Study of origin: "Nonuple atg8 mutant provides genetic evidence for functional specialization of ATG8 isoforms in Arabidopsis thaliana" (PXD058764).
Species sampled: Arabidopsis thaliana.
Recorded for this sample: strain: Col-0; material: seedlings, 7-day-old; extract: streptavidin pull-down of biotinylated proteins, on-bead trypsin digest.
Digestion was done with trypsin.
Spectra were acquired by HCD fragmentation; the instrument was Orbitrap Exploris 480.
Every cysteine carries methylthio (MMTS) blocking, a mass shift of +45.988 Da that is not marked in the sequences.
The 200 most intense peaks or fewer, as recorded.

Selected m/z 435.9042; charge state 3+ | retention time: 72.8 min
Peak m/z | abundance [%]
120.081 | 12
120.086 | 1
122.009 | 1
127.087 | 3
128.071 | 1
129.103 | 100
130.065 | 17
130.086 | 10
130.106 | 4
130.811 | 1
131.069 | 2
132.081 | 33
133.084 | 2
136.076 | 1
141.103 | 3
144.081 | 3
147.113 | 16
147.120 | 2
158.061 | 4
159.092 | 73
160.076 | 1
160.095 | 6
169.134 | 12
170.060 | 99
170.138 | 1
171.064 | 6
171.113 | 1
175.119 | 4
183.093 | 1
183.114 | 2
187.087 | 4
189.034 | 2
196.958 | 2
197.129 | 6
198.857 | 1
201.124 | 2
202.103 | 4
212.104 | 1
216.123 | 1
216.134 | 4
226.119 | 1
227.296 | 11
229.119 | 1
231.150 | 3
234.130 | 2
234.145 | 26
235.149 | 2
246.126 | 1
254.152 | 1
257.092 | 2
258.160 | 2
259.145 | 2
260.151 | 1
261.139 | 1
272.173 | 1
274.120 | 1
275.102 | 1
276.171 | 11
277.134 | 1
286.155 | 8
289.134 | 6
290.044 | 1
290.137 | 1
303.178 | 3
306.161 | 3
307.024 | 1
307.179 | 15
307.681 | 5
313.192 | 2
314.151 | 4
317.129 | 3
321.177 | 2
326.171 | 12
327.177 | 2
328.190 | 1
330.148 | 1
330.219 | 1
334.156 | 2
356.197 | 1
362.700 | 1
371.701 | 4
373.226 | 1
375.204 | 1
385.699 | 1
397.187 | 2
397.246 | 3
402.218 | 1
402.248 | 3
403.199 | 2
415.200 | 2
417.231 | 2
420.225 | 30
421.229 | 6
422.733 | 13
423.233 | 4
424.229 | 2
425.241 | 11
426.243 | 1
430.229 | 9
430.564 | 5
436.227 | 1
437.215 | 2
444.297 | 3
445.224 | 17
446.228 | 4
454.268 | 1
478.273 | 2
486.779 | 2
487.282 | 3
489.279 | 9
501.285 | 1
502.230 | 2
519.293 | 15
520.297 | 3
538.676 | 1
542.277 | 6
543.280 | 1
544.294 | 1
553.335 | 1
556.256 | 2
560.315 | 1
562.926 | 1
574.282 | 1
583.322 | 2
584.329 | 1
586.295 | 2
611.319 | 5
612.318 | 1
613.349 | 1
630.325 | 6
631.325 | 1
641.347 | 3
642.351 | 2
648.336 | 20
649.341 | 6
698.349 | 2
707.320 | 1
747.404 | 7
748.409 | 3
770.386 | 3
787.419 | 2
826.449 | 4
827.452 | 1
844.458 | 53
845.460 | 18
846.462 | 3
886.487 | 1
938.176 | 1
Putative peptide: WFKPVEVWSK
Confidence: 99%
PTMs: none | Molecular formula: C66H92N14O14 | Share of listed intensity explained: 65% | Backbone bonds with an ion: 9 of 9 | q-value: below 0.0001 | Observed mass: 1304.691 Da | Order not shown by the fragments: none
Interpreted peaks: F immonium = 120.08; y_1-H2O+ = 129.10; y_1-NH3+ = 130.09; y_1-H2O+ M+1 = 130.11; y_1+ = 147.11; W immonium = 159.09; W immonium M+1 = 160.10; PV-CO internal = 169.13; PV-CO internal M+1 = 170.14; PV internal = 197.13; VE-CO internal = 201.12; y_3-NH3++ = 202.10; y_2-H2O+ = 216.13; VE internal = 229.12; y_2+ = 234.15; y_2+ M+1 = 235.15; WS-CO internal = 246.13; VW-CO internal = 258.16; WS internal = 274.12; FK internal = 276.17; VW internal = 286.16; a_2+ = 306.16; b_5-NH3++ = 321.18; PVE internal = 326.17; PVE internal M+1 = 327.18; VEV internal = 328.19; b_2+ = 334.16; FKP internal = 373.23; b_6-NH3++ = 385.70; EVW-H2O internal = 397.19; y_3-H2O+ = 402.22; y_3-NH3+ = 403.20; EVW internal = 415.20; y_3+ = 420.23; y_3+ M+1 = 421.23; y_7++ = 422.73; y_7++ M+1 = 423.23; PVEV internal = 425.24; PVEV internal M+1 = 426.24; precursor-NH3+++ = 430.23; precursor-NH3+++ M+1 = 430.56; b_3-NH3+ = 445.22; b_3-NH3+ M+1 = 446.23; KPVE internal = 454.27; y_8++ = 486.78; y_8++ M+1 = 487.28; y_4-H2O+ = 501.29; EVWS internal = 502.23; y_4+ = 519.29; y_4+ M+1 = 520.30; b_4-NH3+ = 542.28; b_4-NH3+ M+1 = 543.28; y_9++ = 560.32; PVEVW internal = 611.32; PVEVW internal M+1 = 612.32; y_5-H2O+ = 630.33; y_5-H2O+ M+1 = 631.33; b_5-NH3+ = 641.35; b_5-NH3+ M+1 = 642.35; y_5+ = 648.34; y_5+ M+1 = 649.34; PVEVWS internal = 698.35; y_6+ = 747.40; y_6+ M+1 = 748.41; b_6-NH3+ = 770.39; b_6+ = 787.42; y_7-H2O+ = 826.45; y_7-H2O+ M+1 = 827.45; y_7+ = 844.46; y_7+ M+1 = 845.46; y_7+ M+2 = 846.46; b_7+ = 886.49